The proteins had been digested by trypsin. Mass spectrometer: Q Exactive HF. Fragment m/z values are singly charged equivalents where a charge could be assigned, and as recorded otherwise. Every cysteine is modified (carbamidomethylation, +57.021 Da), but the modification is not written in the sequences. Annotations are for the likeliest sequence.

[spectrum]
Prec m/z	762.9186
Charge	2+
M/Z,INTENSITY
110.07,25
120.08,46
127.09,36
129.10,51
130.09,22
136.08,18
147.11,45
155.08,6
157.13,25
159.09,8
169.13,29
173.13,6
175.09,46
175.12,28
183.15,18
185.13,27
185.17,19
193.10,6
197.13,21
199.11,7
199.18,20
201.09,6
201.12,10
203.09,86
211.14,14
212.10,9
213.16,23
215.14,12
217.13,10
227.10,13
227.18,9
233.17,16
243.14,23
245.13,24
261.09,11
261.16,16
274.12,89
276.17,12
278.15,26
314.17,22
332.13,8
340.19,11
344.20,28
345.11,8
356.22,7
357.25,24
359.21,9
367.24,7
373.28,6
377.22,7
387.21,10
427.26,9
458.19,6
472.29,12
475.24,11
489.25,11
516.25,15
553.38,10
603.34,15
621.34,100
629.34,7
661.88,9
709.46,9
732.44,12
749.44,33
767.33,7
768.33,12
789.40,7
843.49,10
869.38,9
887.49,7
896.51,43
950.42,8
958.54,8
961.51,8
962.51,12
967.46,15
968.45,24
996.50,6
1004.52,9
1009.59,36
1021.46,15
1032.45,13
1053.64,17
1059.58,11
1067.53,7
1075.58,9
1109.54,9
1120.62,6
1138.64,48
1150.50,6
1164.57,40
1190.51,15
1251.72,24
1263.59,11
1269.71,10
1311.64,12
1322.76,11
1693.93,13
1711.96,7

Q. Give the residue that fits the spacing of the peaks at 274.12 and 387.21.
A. A gap of 113.09 fits leucine or isoleucine (L/I), residue mass 113.08.

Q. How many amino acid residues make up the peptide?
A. 13 residues.

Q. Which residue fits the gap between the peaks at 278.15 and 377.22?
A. Here the gap is 99.07, a match for valine (V) with its residue mass of 99.07.

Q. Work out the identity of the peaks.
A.
147.11,y1 +K
278.15,y2 +M
377.22,y3 +V
621.34,y5 +PF
749.44,y6 +K
896.51,y7 +F
1009.59,y8 +L
1138.64,y9 +E
1251.72,y10 +L
1322.76,y11 +A
661.88,y11^2
203.09,b2 +AM
274.12,b3 +A
387.21,b4 +L
516.25,b5 +E
629.34,b6 +L
129.10,y1-H2O
130.09,y1-NH3
359.21,y3-H2O
1120.62,y9-H2O
175.09,a2
314.17,ALE internal
344.20,PFV internal
427.26,ALEL internal
472.29,KPFV internal
475.24,PFVM internal
120.08,immonium F

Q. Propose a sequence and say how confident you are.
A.
  AMALELFKPFVMK | 99%

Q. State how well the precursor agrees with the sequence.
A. The error is -1.2 ppm relative to the theoretical m/z of 762.9195.

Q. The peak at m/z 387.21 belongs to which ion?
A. The annotation at m/z 387.21 is b4, which stands for the first 4 residues (AMAL), charge 1+.